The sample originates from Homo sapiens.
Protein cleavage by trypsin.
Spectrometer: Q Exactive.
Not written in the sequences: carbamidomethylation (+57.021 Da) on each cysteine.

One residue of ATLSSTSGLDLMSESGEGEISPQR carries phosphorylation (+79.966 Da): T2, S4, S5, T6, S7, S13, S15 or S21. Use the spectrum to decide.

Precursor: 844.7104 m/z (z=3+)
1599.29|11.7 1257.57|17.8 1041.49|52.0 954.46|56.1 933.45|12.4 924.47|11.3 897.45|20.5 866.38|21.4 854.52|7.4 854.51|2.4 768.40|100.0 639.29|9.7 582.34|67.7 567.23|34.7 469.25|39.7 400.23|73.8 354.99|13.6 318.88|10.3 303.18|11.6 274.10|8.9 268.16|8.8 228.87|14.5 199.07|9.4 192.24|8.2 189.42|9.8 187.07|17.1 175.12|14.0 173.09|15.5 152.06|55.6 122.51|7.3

S21 is the site: ATLSSTSGLDLMSESGEGEIS[Phospho]PQR. Checked against y4 at 567.23 and y7 at 866.38: S21 fits, no fit for S15. y4 at 567.23 and y7 at 866.38 can be explained by S21 but not by S13. Modification at S21 explains y4 at 567.23, y7 at 866.38 and b10 at 933.45; modification at S7 does not.

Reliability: near certain
Matched peaks: [(173.09, "b2"), (175.12, "y1"), (187.07, "internal GE"), (268.16, "b3-H2O"), (303.18, "y2"), (400.23, "y3"), (469.25, "y4-H3PO4"), (567.23, "y4"), (582.34, "y5-H3PO4"), (768.40, "y7-H3PO4"), (866.38, "y7"), (897.45, "y8-H3PO4"), (933.45, "b10"), (954.46, "y9-H3PO4"), (1257.57, "y12-H3PO4")]